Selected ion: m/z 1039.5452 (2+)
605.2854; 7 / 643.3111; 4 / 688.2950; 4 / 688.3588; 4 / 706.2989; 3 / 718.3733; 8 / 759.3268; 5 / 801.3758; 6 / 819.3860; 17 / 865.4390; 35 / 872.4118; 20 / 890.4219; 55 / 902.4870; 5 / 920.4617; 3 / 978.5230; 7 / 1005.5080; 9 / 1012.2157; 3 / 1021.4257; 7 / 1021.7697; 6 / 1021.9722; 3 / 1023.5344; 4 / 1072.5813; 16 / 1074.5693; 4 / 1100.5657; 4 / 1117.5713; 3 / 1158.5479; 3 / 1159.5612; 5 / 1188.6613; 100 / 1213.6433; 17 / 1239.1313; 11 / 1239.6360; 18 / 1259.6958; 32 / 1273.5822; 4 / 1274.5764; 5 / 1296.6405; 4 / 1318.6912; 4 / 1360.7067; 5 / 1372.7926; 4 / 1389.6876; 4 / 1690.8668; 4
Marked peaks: y6 = 605.2854, b7-H2O = 688.2950, b7 = 706.2989, y7 = 718.3733, b8-H2O = 801.3758, b8 = 819.3860, y8 = 865.4390, b9-H2O = 872.4118, b9 = 890.4219, y9 = 978.5230, y10-NH3 = 1074.5693, b11 = 1100.5657, y11 = 1188.6613, b12 = 1213.6433, y12 = 1259.6958, b13 = 1360.7067, y13 = 1372.7926
Candidates, best first:
- GFALSDDLAPLIFLNAADSK: 90%
PTMs: none; Calculated monoisotopic mass: 2077.0732 Da; Mass error: +1.3 ppm; Matched intensity: 71%

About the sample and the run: Digestion protease: trypsin. Acquisition details: instrument LTQ Orbitrap Velos, fragmentation CID.